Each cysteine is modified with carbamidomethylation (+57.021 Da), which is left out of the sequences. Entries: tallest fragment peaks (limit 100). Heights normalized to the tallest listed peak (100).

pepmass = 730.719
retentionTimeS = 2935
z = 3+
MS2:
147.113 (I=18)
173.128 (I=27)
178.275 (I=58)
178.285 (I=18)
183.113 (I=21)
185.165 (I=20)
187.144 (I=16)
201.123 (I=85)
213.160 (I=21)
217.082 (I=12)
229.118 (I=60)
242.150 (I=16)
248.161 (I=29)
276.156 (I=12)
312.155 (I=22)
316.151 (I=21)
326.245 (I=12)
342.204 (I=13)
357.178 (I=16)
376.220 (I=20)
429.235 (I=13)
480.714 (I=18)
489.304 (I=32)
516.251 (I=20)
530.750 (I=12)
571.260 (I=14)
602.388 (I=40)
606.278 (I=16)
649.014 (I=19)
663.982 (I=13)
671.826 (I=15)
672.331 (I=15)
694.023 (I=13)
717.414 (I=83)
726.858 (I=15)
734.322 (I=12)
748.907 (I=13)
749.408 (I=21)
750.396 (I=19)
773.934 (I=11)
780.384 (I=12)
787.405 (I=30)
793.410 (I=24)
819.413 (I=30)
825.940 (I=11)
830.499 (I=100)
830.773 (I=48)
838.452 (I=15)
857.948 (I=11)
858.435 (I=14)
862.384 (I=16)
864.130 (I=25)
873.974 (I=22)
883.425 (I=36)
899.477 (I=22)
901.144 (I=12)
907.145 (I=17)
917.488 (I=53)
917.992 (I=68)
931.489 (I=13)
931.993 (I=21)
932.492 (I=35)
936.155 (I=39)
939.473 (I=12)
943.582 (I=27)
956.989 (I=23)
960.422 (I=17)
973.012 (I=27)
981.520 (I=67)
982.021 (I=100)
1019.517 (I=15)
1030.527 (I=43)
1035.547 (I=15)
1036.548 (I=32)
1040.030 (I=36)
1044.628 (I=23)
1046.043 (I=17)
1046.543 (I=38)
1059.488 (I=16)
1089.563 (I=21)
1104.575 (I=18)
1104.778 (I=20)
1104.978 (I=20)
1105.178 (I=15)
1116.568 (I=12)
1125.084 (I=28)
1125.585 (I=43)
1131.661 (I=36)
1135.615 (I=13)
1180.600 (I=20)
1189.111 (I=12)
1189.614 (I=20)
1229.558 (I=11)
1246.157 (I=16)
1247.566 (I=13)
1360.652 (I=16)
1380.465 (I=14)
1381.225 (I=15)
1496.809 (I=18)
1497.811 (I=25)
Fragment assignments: y1 at 147.113, a2 at 201.123, b2 at 229.118, y2 at 248.161, internal LLD at 342.204, b3 at 357.178, y3 at 376.220, b8^2+ at 480.714, y4 at 489.304, y5 at 602.388, b12-18^2+ at 671.826, b12-18^2+ iso1 at 672.331, y6 at 717.414, y13^2+ at 773.934, y7 at 830.499, y14^2+ at 838.452, y15^2+ at 873.974, y16^2+ at 917.488, y16^2+ iso1 at 917.992, y8 at 943.582, b8 at 960.422, y17-17^2+ at 973.012, y17^2+ at 981.520, y17^2+ iso1 at 982.021, y9 at 1044.628, y18^2+ at 1046.043, y18^2+ iso1 at 1046.543, b9 at 1059.488, y10 at 1131.661, b11-18 at 1229.558, b11 at 1247.566, b12 at 1360.652
Proposed sequence: VEQSAERCVSTLLDLIQTK
Match probability: 0.99
PTMs: only the fixed ones; Calculated monoisotopic mass: 2189.1362 Da; Explained intensity: 45%; Backbone bonds with an ion: 17 of 18; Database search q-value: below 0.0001; Measured neutral mass: 2189.135 Da; Stretches of unproven order: R7-C8

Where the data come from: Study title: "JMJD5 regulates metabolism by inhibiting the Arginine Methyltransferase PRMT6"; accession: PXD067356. Species in the dataset: Homo sapiens and Mus musculus. Sample details: genotype: JMJD5 catalytically dead mutant. Digestion was done with trypsin. The peptide ions were fragmented by HCD; the mass spectrometer was Orbitrap Fusion Lumos.